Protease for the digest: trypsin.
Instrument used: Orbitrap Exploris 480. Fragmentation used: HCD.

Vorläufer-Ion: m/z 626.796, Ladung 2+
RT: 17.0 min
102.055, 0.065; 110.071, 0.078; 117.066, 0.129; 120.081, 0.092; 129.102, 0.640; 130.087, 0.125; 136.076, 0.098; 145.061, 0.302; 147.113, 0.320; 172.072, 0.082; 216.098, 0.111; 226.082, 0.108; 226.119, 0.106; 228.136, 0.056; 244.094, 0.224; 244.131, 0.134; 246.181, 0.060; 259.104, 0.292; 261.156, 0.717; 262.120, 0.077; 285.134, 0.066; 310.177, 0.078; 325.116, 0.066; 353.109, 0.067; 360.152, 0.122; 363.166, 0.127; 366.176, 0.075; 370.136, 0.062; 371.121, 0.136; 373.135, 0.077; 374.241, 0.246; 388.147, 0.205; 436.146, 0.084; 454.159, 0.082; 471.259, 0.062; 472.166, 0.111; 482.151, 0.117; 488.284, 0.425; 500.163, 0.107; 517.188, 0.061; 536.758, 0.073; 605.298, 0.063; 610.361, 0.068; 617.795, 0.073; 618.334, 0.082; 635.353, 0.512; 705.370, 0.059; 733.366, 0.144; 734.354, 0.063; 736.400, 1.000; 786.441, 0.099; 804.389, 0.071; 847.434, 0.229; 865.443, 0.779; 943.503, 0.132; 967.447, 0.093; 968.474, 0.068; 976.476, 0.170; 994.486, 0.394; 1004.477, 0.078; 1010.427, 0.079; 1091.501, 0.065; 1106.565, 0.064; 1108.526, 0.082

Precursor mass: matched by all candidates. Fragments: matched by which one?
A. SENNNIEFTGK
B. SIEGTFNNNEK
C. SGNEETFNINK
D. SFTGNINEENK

Final answer: C, SGNEETFNINK. Ion types: b and y; matched: 1 for A, 1 for B, 13 for C and 3 for D.

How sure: 0.99
Peak annotations: 147.113 (y1) | 261.156 (y2) | 374.241 (y3) | 488.284 (y4) | 635.353 (y5) | 736.400 (y6) | 865.443 (y7) | 994.486 (y8) | 1108.526 (y9) | 145.061 (b2) | 259.104 (b3) | 388.147 (b4) | 517.188 (b5) | 129.102 (y1-H2O) | 130.087 (y1-NH3) | 244.131 (y2-NH3) | 471.259 (y4-NH3) | 847.434 (y7-H2O) | 976.476 (y8-H2O) | 1091.501 (y9-NH3) | 370.136 (b4-H2O) | 371.121 (b4-NH3) | 500.163 (b5-NH3) | 117.066 (a2) | 360.152 (a4) | 617.795 (precursor-H2O^2) | 172.072 (int(GN)) | 216.098 (int(NE-CO)) | 226.082 (int(NE-H2O)) | 228.136 (int(NI)) | 244.094 (int(NE)) | 262.120 (int(FN)) | 363.166 (int(TFN)) | 373.135 (int(NEE)) | 102.055 (imm E) | 120.081 (imm F)